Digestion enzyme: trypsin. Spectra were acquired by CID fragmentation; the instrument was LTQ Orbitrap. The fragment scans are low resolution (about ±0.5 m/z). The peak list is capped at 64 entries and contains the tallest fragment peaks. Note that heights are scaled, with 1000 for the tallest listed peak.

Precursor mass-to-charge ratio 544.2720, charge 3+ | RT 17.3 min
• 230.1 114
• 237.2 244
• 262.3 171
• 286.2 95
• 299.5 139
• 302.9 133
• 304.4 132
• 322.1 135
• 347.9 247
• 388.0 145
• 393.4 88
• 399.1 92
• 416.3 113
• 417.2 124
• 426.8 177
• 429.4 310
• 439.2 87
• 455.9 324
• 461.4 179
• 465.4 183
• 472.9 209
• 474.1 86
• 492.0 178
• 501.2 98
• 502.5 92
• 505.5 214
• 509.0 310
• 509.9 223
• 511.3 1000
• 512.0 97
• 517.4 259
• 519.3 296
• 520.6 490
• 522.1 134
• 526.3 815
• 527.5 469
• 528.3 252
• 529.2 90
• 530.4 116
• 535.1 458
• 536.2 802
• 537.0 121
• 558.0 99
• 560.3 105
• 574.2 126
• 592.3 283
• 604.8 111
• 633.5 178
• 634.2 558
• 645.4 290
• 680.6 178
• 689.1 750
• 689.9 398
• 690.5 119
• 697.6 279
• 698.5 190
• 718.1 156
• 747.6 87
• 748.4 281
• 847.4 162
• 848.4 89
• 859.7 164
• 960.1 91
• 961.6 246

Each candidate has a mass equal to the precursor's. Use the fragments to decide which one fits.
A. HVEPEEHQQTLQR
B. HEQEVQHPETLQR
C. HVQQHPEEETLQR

Option: A; peptide: HVEPEEHQQTLQR.

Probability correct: 99%
Peaks accounted for: {"b2+": 237.2, "y2-NH3+": 286.2, "y3+": 416.3, "b7++": 429.4, "y7++": 455.9, "y4+": 517.4, "y8++": 520.6, "b9++": 558.0, "b5-H2O+": 574.2, "b5+": 592.3, "y10++": 633.5, "y5+": 645.4, "y12++": 747.6}